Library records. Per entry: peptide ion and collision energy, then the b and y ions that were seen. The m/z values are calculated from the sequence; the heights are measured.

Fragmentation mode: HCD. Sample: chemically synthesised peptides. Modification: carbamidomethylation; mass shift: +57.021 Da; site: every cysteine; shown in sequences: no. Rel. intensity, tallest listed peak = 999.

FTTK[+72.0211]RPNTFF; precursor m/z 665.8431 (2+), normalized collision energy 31
<166.086, 448> [y1+] <249.123, 500> [b2+] <313.155, 349> [y2+] <350.171, 11> [b3+]
<402.224, 53> [b6++] <414.202, 68> [y3+] <459.246, 29> [b7++] <509.769, 211> [b8++]
<550.287, 78> [b4+] <592.309, 19> [y9++] <625.298, 86> [y5+] <706.388, 276> [b5+]
<781.399, 173> [y6+] <917.484, 233> [b7+] <981.515, 229> [y7+] <1018.532, 390> [b8+]
<1082.563, 999> [y8+] <1165.600, 79> [b9+] <1183.611, 249> [y9+]

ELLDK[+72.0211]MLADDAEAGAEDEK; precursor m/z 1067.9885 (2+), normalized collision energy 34
<147.113, 160> [y1+] <243.134, 398> [b2+] <276.155, 233> [y2+] <391.182, 301> [y3+]
<520.225, 301> [y4+] <591.262, 149> [y5+] <648.284, 736> [y6+] <671.361, 189> [b5+]
<719.321, 717> [y7+] <802.401, 152> [b6+] <848.363, 204> [y8+] <919.400, 428> [y9+]
<1034.427, 355> [y10+] <1149.454, 619> [y11+] <1220.491, 999> [y12+] <1333.575, 720> [y13+]
<1464.616, 466> [y14+] <1779.759, 101> [y16+]

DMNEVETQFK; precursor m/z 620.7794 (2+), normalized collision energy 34
<147.113, 392> [y1+] <247.075, 408> [b2+] <294.181, 487> [y2+] <361.118, 269> [b3+]
<422.240, 169> [y3+] <490.160, 231> [b4+] <523.287, 725> [y4+] <652.330, 999> [y5+]
<751.398, 943> [y6+] <880.441, 387> [y7+] <994.484, 754> [y8+] <1094.446, 50> [b9+]